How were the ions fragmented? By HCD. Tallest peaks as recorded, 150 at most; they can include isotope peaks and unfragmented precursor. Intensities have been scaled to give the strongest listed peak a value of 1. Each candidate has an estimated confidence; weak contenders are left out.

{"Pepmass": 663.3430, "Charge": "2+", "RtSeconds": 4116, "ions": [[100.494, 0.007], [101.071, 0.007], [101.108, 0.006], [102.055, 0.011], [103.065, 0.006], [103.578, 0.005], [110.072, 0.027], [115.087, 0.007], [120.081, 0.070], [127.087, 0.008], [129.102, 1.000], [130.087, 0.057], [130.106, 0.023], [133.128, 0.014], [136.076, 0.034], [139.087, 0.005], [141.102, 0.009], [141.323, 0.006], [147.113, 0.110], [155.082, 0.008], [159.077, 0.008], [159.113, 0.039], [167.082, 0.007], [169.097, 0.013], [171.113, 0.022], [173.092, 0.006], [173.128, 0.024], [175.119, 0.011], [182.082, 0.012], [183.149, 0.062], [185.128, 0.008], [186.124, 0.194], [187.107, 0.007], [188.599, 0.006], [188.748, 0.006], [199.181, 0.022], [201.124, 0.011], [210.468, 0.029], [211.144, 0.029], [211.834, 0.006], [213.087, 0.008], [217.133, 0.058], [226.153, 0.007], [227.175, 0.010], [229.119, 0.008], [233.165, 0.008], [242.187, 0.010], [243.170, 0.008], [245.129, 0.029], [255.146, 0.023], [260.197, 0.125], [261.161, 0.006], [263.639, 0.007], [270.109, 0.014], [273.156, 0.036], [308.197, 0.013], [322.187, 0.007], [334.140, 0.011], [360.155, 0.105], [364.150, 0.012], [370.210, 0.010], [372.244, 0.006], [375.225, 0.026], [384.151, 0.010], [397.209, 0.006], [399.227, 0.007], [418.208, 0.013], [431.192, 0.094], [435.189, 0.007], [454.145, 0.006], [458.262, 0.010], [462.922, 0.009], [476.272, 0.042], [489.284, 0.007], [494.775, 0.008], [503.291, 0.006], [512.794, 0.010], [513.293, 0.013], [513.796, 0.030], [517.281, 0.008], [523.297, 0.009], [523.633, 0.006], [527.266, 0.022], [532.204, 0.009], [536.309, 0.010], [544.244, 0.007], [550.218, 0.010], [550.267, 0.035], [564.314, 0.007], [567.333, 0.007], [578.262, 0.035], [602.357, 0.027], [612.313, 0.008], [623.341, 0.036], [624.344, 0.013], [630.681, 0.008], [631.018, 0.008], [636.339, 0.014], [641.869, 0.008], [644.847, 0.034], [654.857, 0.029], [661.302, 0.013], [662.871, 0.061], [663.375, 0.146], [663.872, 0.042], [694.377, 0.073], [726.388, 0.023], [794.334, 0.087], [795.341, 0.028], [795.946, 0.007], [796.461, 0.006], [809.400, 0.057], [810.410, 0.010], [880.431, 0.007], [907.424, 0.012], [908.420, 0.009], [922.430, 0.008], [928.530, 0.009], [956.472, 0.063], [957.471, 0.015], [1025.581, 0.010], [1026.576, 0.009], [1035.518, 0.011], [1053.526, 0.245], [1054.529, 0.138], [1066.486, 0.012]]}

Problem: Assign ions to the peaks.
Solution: 101.108 -> immonium K, 120.081 -> immonium F, 129.102 -> y1-H2O, 130.087 -> y1-NH3, 130.106 -> y1-H2O isotope, 147.113 -> y1, 242.187 -> y2-H2O, 243.170 -> y2-NH3, 255.146 -> b3-H2O, 260.197 -> y2, 273.156 -> b3, 334.140 -> int FDA, 360.155 -> int PFD, 364.150 -> int FTD, 370.210 -> b4, 375.225 -> y3, 431.192 -> int PFDA, 435.189 -> int DAFT, 458.262 -> y4-H2O, 476.272 -> y4, 489.284 -> a5, 517.281 -> b5, 527.266 -> y9++, 578.262 -> int PFDAF, 623.341 -> y5, 624.344 -> y5 isotope, 694.377 -> y6, 809.400 -> y7, 810.410 -> y7 isotope, 956.472 -> y8, 957.471 -> y8 isotope, 1035.518 -> y9-H2O, 1053.526 -> y9, 1054.529 -> y9 isotope, 1066.486 -> b10

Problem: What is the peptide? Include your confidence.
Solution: SGKPFDAFTDLK, 99%

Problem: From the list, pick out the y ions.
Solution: y1, y2, y3, y4, y5, y6, y7, y8 and y9.